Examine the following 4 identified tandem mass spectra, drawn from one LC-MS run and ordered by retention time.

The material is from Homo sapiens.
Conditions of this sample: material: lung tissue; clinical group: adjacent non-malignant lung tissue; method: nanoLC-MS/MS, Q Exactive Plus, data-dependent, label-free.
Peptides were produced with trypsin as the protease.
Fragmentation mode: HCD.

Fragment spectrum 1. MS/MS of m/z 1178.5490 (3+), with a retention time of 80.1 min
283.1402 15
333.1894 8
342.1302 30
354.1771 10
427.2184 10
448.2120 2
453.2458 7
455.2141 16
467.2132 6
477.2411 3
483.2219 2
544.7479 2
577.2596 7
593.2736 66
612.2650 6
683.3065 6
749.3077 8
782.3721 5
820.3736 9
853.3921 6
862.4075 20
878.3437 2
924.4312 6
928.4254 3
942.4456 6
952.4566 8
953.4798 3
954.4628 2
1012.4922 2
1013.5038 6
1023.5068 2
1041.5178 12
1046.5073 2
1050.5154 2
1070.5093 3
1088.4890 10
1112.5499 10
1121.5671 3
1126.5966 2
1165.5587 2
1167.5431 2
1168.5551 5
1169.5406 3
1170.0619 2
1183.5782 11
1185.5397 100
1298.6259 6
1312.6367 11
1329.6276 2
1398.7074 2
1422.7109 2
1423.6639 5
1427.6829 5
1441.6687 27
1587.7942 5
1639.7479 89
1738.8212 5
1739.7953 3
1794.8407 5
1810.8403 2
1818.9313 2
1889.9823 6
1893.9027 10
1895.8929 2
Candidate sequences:
#1 LGLGIDEDEVAAEEPNAAVPDEIPPLEGDEDASR selected as M+1 [0.90]
Peak identities:
283.1402 15 int PNA
333.1894 8 y3
342.1302 30 int PDE
354.1771 10 int PNAA
427.2184 10 n/a
448.2120 2 y4
453.2458 7 int PNAAV
455.2141 16 int PDEI
467.2132 6 n/a
477.2411 3 n/a
483.2219 2 n/a
544.7479 2 y10^2
577.2596 7 y5
593.2736 66 y11^2
612.2650 6 n/a
683.3065 6 n/a
749.3077 8 y7
782.3721 5 n/a
820.3736 9 y15^2
853.3921 6 n/a
862.4075 20 n/a
878.3437 2 y8
924.4312 6 b9-18
928.4254 3 n/a
942.4456 6 b9
952.4566 8 n/a
953.4798 3 n/a
954.4628 2 n/a
1012.4922 2 n/a
1013.5038 6 n/a
1023.5068 2 b10-18
1041.5178 12 b10
1046.5073 2 y20^2
1050.5154 2 n/a
1070.5093 3 n/a
1088.4890 10 y10
1112.5499 10 b11
1121.5671 3 n/a
1126.5966 2 n/a
1165.5587 2 n/a
1167.5431 2 y11-18
1168.5551 5 y11-18+i
1169.5406 3 n/a
1170.0619 2 n/a
1183.5782 11 b12
1185.5397 100 y11
1298.6259 6 y12
1312.6367 11 b13
1329.6276 2 n/a
1398.7074 2 n/a
1422.7109 2 n/a
1423.6639 5 b14-18
1427.6829 5 y13
1441.6687 27 b14
1587.7942 5 n/a
1639.7479 89 y15
1738.8212 5 y16
1739.7953 3 n/a
1794.8407 5 b18
1810.8403 2 n/a
1818.9313 2 n/a
1889.9823 6 n/a
1893.9027 10 b19
1895.8929 2 n/a

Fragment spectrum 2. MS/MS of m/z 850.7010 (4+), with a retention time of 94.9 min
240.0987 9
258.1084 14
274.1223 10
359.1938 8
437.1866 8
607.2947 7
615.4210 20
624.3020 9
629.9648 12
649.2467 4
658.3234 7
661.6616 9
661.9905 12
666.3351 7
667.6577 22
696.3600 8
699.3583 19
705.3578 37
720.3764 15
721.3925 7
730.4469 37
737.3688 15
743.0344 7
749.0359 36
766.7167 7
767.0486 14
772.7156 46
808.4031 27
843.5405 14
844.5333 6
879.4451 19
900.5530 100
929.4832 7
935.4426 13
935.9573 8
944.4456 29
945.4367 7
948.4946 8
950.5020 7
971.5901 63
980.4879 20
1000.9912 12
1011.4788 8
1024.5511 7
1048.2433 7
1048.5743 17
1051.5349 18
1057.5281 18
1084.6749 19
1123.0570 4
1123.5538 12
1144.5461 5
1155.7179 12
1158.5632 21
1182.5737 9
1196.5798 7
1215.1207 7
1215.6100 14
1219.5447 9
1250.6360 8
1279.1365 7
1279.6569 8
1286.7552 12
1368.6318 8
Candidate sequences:
#1 EQAWQRPDGQPATREHLLMALAGIDTLLIR [0.90]
Peak identities:
240.0987 9 b2-18
258.1084 14 b2
274.1223 10 n/a
359.1938 8 n/a
437.1866 8 n/a
607.2947 7 n/a
615.4210 20 y5
624.3020 9 n/a
629.9648 12 b16^3
649.2467 4 n/a
658.3234 7 n/a
661.6616 9 n/a
661.9905 12 n/a
666.3351 7 n/a
667.6577 22 b17^3
696.3600 8 n/a
699.3583 19 n/a
705.3578 37 b18^3
720.3764 15 n/a
721.3925 7 n/a
730.4469 37 y6
737.3688 15 n/a
743.0344 7 n/a
749.0359 36 b19^3
766.7167 7 n/a
767.0486 14 n/a
772.7156 46 b20^3
808.4031 27 n/a
843.5405 14 y7
844.5333 6 n/a
879.4451 19 n/a
900.5530 100 y8
929.4832 7 n/a
935.4426 13 b16-18^2
935.9573 8 n/a
944.4456 29 b16^2
945.4367 7 n/a
948.4946 8 n/a
950.5020 7 n/a
971.5901 63 y9
980.4879 20 n/a
1000.9912 12 b17^2
1011.4788 8 b8
1024.5511 7 y27^3
1048.2433 7 y28^3
1048.5743 17 y28^3+i
1051.5349 18 n/a
1057.5281 18 b18^2
1084.6749 19 y10
1123.0570 4 b19^2
1123.5538 12 n/a
1144.5461 5 n/a
1155.7179 12 y11
1158.5632 21 b20^2
1182.5737 9 n/a
1196.5798 7 n/a
1215.1207 7 b21^2
1215.6100 14 n/a
1219.5447 9 n/a
1250.6360 8 b22^2
1279.1365 7 b23^2
1279.6569 8 n/a
1286.7552 12 y12
1368.6318 8 n/a

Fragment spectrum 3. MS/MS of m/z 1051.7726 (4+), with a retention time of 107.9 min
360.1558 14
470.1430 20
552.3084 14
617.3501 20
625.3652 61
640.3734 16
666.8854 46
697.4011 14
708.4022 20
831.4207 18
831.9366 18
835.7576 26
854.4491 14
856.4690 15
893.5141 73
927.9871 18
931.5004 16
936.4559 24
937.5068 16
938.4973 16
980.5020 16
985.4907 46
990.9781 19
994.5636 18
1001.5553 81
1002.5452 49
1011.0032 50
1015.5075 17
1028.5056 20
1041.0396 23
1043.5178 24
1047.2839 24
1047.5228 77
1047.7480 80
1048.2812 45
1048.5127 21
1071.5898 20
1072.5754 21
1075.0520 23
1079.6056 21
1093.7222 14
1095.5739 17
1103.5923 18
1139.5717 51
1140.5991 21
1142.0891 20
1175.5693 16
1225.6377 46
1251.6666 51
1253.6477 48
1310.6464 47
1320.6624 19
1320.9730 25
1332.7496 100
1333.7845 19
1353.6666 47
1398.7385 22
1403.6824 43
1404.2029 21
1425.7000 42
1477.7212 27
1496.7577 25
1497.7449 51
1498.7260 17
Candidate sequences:
#1 LREQLGPVTQEFWDNLEKETEGLRQEMSKDLEEVK [0.90]
Peak identities:
360.1558 14 n/a
470.1430 20 n/a
552.3084 14 n/a
617.3501 20 y5
625.3652 61 n/a
640.3734 16 b5
666.8854 46 n/a
697.4011 14 b6
708.4022 20 n/a
831.4207 18 y14^2
831.9366 18 n/a
835.7576 26 y21^3
854.4491 14 n/a
856.4690 15 n/a
893.5141 73 b8
927.9871 18 n/a
931.5004 16 n/a
936.4559 24 n/a
937.5068 16 n/a
938.4973 16 n/a
980.5020 16 n/a
985.4907 46 n/a
990.9781 19 n/a
994.5636 18 b9
1001.5553 81 n/a
1002.5452 49 n/a
1011.0032 50 y17^2
1015.5075 17 n/a
1028.5056 20 b17^2
1041.0396 23 n/a
1043.5178 24 n/a
1047.2839 24 parent-18^4
1047.5228 77 parent-17^4
1047.7480 80 n/a
1048.2812 45 n/a
1048.5127 21 n/a
1071.5898 20 n/a
1072.5754 21 n/a
1075.0520 23 y18^2
1079.6056 21 n/a
1093.7222 14 n/a
1095.5739 17 n/a
1103.5923 18 n/a
1139.5717 51 y19^2
1140.5991 21 n/a
1142.0891 20 n/a
1175.5693 16 n/a
1225.6377 46 n/a
1251.6666 51 b11
1253.6477 48 n/a
1310.6464 47 y22^2
1320.6624 19 n/a
1320.9730 25 n/a
1332.7496 100 n/a
1333.7845 19 n/a
1353.6666 47 n/a
1398.7385 22 b12
1403.6824 43 y23^2
1404.2029 21 n/a
1425.7000 42 n/a
1477.7212 27 n/a
1496.7577 25 n/a
1497.7449 51 n/a
1498.7260 17 n/a

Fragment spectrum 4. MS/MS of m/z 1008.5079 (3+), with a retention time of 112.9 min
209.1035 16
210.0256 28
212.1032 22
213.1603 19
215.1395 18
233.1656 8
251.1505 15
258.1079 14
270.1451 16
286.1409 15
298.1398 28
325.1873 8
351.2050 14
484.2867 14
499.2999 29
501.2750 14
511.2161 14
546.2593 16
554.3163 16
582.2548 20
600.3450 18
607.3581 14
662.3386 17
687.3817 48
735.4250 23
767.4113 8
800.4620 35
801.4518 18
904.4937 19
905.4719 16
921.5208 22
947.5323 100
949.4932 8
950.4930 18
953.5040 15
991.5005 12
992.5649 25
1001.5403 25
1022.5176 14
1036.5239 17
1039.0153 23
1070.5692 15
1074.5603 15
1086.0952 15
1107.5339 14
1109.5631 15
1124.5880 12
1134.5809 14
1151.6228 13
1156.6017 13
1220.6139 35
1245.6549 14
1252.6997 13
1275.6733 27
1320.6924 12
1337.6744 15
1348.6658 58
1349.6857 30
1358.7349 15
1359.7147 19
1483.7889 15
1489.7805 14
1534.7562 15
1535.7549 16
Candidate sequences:
#1 (pyro)-QLNGDAFIGHALQWTLDNVFLSTPNLR [0.90]
Peak identities:
209.1035 16 n/a
210.0256 28 n/a
212.1032 22 n/a
213.1603 19 n/a
215.1395 18 n/a
233.1656 8 n/a
251.1505 15 n/a
258.1079 14 n/a
270.1451 16 n/a
286.1409 15 int STP
298.1398 28 n/a
325.1873 8 int PNL
351.2050 14 n/a
484.2867 14 n/a
499.2999 29 y4
501.2750 14 n/a
511.2161 14 b5
546.2593 16 n/a
554.3163 16 n/a
582.2548 20 b6
600.3450 18 y5
607.3581 14 n/a
662.3386 17 n/a
687.3817 48 y6
735.4250 23 n/a
767.4113 8 n/a
800.4620 35 y7
801.4518 18 n/a
904.4937 19 n/a
905.4719 16 n/a
921.5208 22 n/a
947.5323 100 y8
949.4932 8 n/a
950.4930 18 y16-17^2
953.5040 15 n/a
991.5005 12 n/a
992.5649 25 n/a
1001.5403 25 n/a
1022.5176 14 n/a
1036.5239 17 n/a
1039.0153 23 b19^2
1070.5692 15 n/a
1074.5603 15 n/a
1086.0952 15 n/a
1107.5339 14 b11
1109.5631 15 n/a
1124.5880 12 n/a
1134.5809 14 n/a
1151.6228 13 n/a
1156.6017 13 n/a
1220.6139 35 b12
1245.6549 14 n/a
1252.6997 13 n/a
1275.6733 27 y11
1320.6924 12 n/a
1337.6744 15 n/a
1348.6658 58 b13
1349.6857 30 n/a
1358.7349 15 n/a
1359.7147 19 n/a
1483.7889 15 n/a
1489.7805 14 n/a
1534.7562 15 b14
1535.7549 16 b14+i